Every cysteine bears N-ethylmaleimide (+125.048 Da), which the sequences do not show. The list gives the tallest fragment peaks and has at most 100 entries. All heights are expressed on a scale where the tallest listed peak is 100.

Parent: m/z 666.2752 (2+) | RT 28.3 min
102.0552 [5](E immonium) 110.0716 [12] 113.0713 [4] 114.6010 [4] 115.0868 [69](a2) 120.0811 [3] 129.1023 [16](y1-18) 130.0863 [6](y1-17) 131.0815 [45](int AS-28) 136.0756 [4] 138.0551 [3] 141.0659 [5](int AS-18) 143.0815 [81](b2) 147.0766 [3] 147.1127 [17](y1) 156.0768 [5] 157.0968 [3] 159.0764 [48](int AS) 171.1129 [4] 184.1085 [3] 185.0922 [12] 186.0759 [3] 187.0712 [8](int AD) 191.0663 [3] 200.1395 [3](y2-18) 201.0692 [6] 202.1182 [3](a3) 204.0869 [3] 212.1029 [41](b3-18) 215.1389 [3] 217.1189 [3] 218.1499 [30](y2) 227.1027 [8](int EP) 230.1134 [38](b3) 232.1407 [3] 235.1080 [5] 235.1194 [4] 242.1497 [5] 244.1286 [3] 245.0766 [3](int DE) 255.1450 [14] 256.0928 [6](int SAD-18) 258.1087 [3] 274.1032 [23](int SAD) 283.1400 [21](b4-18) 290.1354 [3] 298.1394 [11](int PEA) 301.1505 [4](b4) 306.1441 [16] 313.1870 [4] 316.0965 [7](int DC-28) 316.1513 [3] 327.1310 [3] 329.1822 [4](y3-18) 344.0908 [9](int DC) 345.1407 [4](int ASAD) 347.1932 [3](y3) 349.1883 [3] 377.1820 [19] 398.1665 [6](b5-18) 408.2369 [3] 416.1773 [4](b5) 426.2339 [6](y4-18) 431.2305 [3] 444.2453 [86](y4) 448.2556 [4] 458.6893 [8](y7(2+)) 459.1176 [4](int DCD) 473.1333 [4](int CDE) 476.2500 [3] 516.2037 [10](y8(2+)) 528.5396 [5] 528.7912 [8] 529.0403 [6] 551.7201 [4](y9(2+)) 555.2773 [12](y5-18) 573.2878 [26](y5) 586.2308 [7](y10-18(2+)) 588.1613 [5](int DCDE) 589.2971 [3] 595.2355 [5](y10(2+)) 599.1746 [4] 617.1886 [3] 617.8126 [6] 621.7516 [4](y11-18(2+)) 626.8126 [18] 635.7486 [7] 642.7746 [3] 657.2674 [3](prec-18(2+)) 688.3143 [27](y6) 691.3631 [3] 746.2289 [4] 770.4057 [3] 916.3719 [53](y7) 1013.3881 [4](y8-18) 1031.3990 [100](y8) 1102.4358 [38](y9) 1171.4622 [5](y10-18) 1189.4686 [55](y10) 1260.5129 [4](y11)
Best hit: AASADCDEPEAK (99%)
Modified residues: only the fixed ones | Monoisotopic mass: 1330.5347 Da | Bonds covered: 11 of 11 | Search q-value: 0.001 | Organism: Caenorhabditis elegans

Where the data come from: This one is from Caenorhabditis elegans. Recorded for this sample: material: whole worms; genotype: wild type; time: day 5 of adulthood; extract: diGly (K-ε-GG) peptide enrichment; treatment: vector RNAi (control). Protease for the digest: trypsin. The spectra come from Q Exactive HF, and fragmentation was by HCD.